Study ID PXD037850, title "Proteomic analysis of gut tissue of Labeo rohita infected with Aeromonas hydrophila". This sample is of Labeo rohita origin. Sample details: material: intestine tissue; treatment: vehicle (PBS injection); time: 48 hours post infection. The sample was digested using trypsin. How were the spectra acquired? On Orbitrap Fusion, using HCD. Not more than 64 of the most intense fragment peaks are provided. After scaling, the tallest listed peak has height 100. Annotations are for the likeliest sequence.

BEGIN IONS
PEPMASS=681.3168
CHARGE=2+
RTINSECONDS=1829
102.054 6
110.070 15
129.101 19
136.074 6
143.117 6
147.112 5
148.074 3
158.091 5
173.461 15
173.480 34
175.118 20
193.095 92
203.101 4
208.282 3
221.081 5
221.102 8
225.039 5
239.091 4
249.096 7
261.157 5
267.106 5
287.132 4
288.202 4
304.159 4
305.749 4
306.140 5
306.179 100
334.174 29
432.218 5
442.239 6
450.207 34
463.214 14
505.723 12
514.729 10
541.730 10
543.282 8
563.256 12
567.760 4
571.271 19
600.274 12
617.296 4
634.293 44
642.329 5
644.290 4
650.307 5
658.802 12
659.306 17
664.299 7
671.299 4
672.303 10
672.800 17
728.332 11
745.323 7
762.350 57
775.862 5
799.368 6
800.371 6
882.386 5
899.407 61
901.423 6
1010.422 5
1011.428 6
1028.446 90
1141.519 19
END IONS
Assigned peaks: {"175.118": "y1+", "304.159": "y2+", "432.218": "y3+", "563.256": "y4+", "634.293": "y5+", "762.350": "y6+", "899.407": "y7+", "450.207": "y7++", "1028.446": "y8+", "514.729": "y8++", "571.271": "y9++", "334.174": "b2+", "463.214": "b3+", "600.274": "b4+", "728.332": "b5+", "799.368": "b6+", "158.091": "y1-NH3+", "287.132": "y2-NH3+", "745.323": "y6-NH3+", "882.386": "y7-NH3+", "1011.428": "y8-NH3+", "505.723": "y8-H2O++", "193.095": "a1+", "306.179": "a2+", "672.303": "precursor-H2O++", "672.800": "precursor-NH3++", "249.096": "internal EH-H2O", "267.106": "internal EH", "102.054": "immonium E", "110.070": "immonium H", "136.074": "immonium Y", "800.371": "b6+ isotope"}
Suggested sequence: [Carbamidomethyl]-YLEHQAMQER, 90%
Error: -0.2 ppm
Explained intensity: 75%
Protein match: pancreatic elastase (ROHU_002227, A0A498NIE7)
Position in protein: 20-29
Species: Labeo rohita
Residues whose order the peaks leave open: none